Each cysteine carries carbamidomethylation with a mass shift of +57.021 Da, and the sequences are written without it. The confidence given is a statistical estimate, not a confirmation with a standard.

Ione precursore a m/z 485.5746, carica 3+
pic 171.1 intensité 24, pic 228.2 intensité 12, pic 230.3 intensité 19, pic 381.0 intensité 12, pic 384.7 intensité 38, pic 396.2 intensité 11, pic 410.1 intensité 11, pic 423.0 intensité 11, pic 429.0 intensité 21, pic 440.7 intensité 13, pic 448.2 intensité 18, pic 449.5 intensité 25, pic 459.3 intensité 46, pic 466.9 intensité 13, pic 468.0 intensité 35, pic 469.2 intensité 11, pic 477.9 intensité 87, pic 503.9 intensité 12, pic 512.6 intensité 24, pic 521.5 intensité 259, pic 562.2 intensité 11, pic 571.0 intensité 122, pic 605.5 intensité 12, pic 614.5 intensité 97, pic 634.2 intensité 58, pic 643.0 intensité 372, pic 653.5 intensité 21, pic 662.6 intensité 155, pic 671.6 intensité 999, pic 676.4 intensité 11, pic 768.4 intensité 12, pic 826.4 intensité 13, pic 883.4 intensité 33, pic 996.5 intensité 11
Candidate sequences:
1) LGGSVSGEHGDGRAR	0.99
Molecular formula: C57H95N23O22
Theoretical neutral mass: 1453.7022 Da
Precursor mass error: -0.2 ppm
Explained intensity: 87%
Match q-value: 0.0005
Order taken from the database: H9-D11, G12-R15
Identified fragments: b2 171.1, y7++ 384.7, y13+++ 429.0, y8++ 449.5, y4 459.3, y9++ 477.9, y10-H2O++ 512.6, y10++ 521.5, y11++ 571.0, y12++ 614.5, y13++ 643.0, y14-H2O++ 662.6, y14++ 671.6, y7 768.4

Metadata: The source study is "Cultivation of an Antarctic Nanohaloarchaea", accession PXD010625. Experimental condition: run type: fraction series; organism: Candidatus Nanohaloarchaeum antarcticus with Halorubrum lacusprofundi (enrichment co-culture); material: cells (whole cell protein extract); extract: SDS-PAGE gel slice, in-gel trypsin digest; fraction: gel slice 175-315 kDa. Digestion: trypsin. The mass spectrometer used for acquisition was Orbitrap Fusion Lumos. Expect fragment mass errors of up to 0.5 m/z.